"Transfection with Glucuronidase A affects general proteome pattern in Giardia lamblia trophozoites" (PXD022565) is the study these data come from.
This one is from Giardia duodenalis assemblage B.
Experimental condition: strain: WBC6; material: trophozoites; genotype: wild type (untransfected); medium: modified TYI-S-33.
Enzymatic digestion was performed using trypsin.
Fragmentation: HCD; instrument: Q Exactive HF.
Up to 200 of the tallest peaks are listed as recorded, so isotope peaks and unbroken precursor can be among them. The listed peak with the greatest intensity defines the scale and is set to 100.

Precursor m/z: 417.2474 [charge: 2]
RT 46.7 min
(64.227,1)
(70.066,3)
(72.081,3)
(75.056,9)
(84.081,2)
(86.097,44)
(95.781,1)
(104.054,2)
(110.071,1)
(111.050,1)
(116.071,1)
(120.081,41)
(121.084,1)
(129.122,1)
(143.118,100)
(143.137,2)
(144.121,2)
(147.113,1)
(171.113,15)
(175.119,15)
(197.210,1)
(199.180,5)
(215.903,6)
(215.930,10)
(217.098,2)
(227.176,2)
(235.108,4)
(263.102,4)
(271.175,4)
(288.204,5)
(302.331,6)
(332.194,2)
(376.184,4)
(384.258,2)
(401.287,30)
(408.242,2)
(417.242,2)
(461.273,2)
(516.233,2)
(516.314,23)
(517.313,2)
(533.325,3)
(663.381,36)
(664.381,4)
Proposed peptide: GIFDLIR - 0.98
Molecular formula: C39H64N10O10
Calculated monoisotopic mass: 832.4807 Da
Neutral mass: 832.480 Da
Order taken from the database: G1-I2
Ion assignments: 175.119 (y1), 288.204 (y2), 401.287 (y3), 516.314 (y4), 663.381 (y5), 332.194 (y5²⁺), 171.113 (b2), 271.175 (y2-NH3), 384.258 (y3-NH3), 143.118 (a2), 408.242 (precursor-H2O²⁺), 199.180 (int(LI-CO)), 227.176 (int(LI)), 235.108 (int(FD-CO)), 263.102 (int(FD)), 376.184 (int(IFD)), 86.097 (immonium L/I), 120.081 (immonium F), 121.084 (immonium F iso1), 144.121 (a2 iso1), 517.313 (y4 iso1), 664.381 (y5 iso1)